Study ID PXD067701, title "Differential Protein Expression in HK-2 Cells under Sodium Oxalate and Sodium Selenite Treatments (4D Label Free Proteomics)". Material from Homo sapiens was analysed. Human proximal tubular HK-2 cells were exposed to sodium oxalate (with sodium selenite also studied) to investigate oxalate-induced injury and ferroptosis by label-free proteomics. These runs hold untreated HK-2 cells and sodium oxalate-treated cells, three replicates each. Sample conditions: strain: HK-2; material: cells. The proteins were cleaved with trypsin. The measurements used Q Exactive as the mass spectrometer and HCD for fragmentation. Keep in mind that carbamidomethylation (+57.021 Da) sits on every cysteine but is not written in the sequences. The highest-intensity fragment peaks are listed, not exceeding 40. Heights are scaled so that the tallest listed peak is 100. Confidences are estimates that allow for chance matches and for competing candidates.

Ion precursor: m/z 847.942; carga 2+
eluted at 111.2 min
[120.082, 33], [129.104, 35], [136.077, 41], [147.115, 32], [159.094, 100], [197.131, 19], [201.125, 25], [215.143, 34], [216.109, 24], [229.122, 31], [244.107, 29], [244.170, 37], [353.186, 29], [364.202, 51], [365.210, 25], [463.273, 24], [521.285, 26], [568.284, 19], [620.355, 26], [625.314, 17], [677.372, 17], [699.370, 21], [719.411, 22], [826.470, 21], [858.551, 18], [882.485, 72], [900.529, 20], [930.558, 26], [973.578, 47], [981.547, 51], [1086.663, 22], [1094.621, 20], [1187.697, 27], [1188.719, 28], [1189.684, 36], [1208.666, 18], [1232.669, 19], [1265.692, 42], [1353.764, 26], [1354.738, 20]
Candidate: DAGWGNLVYVVNYPK
How sure: 99%
Mods: none
Chemical formula: C80H115N19O22
Calculated monoisotopic mass: 1693.8464 Da
Matched intensity: 38%
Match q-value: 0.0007
Source protein: TAR DNA-binding protein 43 (TARDBP, Q13148)
Position in protein: 65-79
Measured neutral mass: 1693.869 Da
Specificity: one end was not made by the enzyme
Interpreted peaks:
[120.082, 33] "none", [129.104, 35] "y_1-H2O", [136.077, 41] "imm(Y)", [147.115, 32] "y_1", [159.094, 100] "imm(W)", [197.131, 19] "none", [201.125, 25] "none", [215.143, 34] "none", [216.109, 24] "none", [229.122, 31] "none", [244.107, 29] "none", [244.170, 37] "y_2", [353.186, 29] "none", [364.202, 51] "none", [365.210, 25] "none", [463.273, 24] "none", [521.285, 26] "none", [568.284, 19] "none", [620.355, 26] "none", [625.314, 17] "none", [677.372, 17] "none", [699.370, 21] "none", [719.411, 22] "y_6", [826.470, 21] "none", [858.551, 18] "none", [882.485, 72] "y_7", [900.529, 20] "none", [930.558, 26] "none", [973.578, 47] "none", [981.547, 51] "y_8", [1086.663, 22] "none", [1094.621, 20] "y_9", [1187.697, 27] "none", [1188.719, 28] "none", [1189.684, 36] "none", [1208.666, 18] "y_10", [1232.669, 19] "none", [1265.692, 42] "y_11", [1353.764, 26] "none", [1354.738, 20] "none"